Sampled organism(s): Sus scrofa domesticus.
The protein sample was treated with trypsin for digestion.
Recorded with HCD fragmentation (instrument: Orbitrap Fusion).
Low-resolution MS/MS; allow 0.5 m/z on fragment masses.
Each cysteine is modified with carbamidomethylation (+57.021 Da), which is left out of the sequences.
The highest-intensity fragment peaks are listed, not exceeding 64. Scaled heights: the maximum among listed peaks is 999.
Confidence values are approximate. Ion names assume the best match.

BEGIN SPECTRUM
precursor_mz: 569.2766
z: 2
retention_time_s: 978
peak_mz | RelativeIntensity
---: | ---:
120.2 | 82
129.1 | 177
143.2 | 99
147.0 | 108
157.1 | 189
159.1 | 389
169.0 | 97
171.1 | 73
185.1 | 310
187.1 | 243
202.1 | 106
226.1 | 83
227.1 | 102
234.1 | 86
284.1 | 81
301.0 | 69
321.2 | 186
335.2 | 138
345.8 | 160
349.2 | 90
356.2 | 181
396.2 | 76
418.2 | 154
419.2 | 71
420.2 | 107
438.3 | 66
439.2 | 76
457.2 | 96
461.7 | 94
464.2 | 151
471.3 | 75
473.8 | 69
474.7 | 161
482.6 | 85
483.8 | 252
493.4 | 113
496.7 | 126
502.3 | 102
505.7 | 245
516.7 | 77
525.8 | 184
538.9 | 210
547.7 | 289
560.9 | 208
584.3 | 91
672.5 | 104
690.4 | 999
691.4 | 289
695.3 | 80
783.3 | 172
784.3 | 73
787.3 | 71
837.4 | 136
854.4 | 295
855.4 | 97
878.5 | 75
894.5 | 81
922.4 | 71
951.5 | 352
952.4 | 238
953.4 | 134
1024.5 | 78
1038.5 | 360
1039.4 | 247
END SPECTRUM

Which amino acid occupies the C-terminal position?
Residue: lysine (K).

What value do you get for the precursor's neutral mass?
Computed: 1136.539 Da. Method: (m/z − 1.00728) × 2.

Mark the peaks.
  147.0 y1+
  234.1 y2+
  335.2 y3+
  464.2 y4+
  690.4 y6+
  345.8 y6++
  837.4 y7+
  894.5 y8+
  951.5 y9+
  1038.5 y10+
  187.1 b2+
  301.0 b4+
  129.1 y1-H2O+
  226.1 b3-H2O+
  159.1 a2+
  420.2 a5+
  120.2 immonium F
  691.4 y6+ isotope
  952.4 y9+ isotope
  1039.4 y10+ isotope

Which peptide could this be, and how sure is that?
VSGGFPEETSK, probability 0.99

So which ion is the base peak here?
The identity of the m/z 690.4 peak is y6+: the last 6 residues (PEETSK), charge 1+.

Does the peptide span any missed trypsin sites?
No, none.